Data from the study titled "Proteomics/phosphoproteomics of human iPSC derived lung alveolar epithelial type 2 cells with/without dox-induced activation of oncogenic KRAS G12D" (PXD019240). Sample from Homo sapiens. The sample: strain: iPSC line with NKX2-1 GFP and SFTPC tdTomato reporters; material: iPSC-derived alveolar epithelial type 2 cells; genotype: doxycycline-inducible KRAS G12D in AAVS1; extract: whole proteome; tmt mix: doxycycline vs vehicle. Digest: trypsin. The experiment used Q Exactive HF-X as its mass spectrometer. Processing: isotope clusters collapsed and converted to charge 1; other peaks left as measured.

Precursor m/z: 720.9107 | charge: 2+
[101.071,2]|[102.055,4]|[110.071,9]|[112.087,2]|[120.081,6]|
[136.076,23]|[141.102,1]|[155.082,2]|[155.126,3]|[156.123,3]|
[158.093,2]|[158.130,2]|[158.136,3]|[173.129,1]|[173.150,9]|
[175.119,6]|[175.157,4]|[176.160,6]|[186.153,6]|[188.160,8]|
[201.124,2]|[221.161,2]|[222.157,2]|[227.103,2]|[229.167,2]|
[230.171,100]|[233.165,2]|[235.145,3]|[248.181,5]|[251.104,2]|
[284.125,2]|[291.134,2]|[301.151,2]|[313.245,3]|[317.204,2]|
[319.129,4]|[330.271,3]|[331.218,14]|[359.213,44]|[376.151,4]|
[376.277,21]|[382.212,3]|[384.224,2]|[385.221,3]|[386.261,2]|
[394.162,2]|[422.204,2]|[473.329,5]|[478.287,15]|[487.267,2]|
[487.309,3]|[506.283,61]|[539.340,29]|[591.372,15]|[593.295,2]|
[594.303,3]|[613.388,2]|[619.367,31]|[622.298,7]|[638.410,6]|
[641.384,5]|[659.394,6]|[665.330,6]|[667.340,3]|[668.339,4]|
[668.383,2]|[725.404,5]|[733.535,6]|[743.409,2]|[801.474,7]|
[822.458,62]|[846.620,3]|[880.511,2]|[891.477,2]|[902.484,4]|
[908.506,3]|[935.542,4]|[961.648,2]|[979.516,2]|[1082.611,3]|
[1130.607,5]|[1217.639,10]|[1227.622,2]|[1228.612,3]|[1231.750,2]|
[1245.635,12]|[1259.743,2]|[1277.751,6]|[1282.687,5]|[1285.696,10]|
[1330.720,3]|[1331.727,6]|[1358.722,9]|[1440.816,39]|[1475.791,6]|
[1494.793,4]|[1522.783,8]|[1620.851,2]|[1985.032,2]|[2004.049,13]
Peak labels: y2 +K[TMT6plex]Y at 539.340, y3 +E at 668.383, y4 +G at 725.404, y5 +P at 822.458, y6 +I at 935.542, y7 +F at 1082.611, b1 +[TMT6plex]-E at 359.213, b2 +F at 506.283, b3 +I at 619.367, b6 +PGE at 902.484, b7 +K[TMT6plex] at 1259.743, a1 at 331.218, a2 at 478.287, a3 at 591.372, a7 at 1231.750, p at 1440.816, int(PG) at 155.082, int(PGE) at 284.125, int(EK[TMT6plex]) at 487.309, int(PGEK[TMT6plex]) at 641.384, immonium E at 102.055, immonium F at 120.081, immonium Y at 136.076, tag ion at 230.171
Top candidate: [TMT6plex]-EFIPGEK[TMT6plex]Y (0.99)
Molecular formula: C63[13C]8H107N11[15N]2O18
Bond coverage: 7 of 7
Source protein: Polyadenylate-binding protein-interacting protein 2B (PAIP2B, Q9ULR5)
Neutral mass: 1439.807 Da
Order not shown by the fragments: none